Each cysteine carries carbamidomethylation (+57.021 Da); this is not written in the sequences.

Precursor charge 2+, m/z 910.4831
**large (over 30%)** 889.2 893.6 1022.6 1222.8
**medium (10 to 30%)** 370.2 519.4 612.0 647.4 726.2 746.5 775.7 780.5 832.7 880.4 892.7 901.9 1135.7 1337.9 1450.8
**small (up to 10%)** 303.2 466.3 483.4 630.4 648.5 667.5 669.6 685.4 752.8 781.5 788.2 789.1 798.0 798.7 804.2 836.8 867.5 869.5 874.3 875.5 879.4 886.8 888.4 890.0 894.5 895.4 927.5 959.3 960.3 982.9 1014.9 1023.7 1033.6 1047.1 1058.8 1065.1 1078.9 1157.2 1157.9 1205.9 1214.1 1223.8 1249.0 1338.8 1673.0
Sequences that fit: {"(+43.01)-LNVLDSIEFVQSERK": "85%"}
Modifications: carbamylation on the N-terminus
Molecular formula: C79H130N22O27
Monoisotopic mass: 1818.9476 Da
Backbone bonds with an ion: 12 of 14
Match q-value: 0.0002
Species: Bacillus subtilis
Assignments:
mz,ion
303.2,y2+
370.2,b3+
466.3,b4-NH3+
483.4,b4+
519.4,y4+
612.0,y10++
630.4,y5-NH3+
647.4,y5+
648.5,y5+ isotope
667.5,b6-H2O+
669.6,y11++
685.4,b6+
726.2,y12++
746.5,y6+
775.7,y13++
780.5,b7-H2O+
798.7,b7+
832.7,y14++
875.5,y7-H2O+
893.6,y7+
894.5,y7+ isotope
927.5,b8+
1022.6,y8+
1023.7,y8+ isotope
1135.7,y9+
1222.8,y10+
1223.8,y10+ isotope
1337.9,y11+
1338.8,y11+ isotope
1450.8,y12+

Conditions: The sample under study is from Bacillus subtilis subsp. subtilis str. 168. Sample details: strain: 168 trp+; material: cells; extract: Lys-C digest; method: LTQ Orbitrap Elite, CID. Fragmentation = CID. Fragment tolerance: 0.5 m/z.